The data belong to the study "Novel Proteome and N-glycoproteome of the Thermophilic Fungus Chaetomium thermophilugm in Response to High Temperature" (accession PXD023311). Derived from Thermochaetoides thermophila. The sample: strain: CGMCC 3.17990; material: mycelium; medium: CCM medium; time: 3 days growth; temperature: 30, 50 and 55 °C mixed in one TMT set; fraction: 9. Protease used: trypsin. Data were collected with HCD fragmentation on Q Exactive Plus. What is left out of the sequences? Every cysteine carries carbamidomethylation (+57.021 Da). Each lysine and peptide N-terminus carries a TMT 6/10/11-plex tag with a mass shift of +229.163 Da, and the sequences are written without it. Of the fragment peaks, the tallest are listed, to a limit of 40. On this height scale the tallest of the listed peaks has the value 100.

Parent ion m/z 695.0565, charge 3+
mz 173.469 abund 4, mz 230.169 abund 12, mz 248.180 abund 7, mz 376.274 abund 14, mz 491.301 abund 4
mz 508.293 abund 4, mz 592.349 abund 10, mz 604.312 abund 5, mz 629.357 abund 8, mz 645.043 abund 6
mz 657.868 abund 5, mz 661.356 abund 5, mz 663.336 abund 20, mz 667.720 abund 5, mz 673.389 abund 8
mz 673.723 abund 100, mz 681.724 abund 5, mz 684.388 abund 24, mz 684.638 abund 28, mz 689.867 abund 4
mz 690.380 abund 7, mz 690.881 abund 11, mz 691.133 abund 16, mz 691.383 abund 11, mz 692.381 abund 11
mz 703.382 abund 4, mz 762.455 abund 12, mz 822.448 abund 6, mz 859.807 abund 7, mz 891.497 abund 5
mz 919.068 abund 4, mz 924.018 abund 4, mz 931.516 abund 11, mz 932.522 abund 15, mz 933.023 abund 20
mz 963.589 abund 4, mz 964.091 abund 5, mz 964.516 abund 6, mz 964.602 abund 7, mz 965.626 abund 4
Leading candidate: EKM[Oxidation]ESLEGLTDK (prob. 90%)
Mods: oxidation on M3
Theoretical neutral mass: 2082.1487 Da
Error: -0.5 ppm
Intensity explained: 37%
Protein: NADH dehydrogenase-like protein (CTHT_0014320, G0S1P3)
Position in protein: 70-81
Organism: Chaetomium thermophilum
Neutral mass: 2082.148 Da
Residues the ladder does not order: E1-L6
Marked peaks:
| m/z | ion |
|---|---|
| 230.169 | cleaved tag |
| 376.274 | y_1 |
| 491.301 | y_2 |
| 592.349 | y_3 |
| 661.356 | b_7++ |
| 673.723 | p-CH4SO+++ |
| 689.867 | b_8++ |
| 762.455 | y_5 |
| 891.497 | y_6 |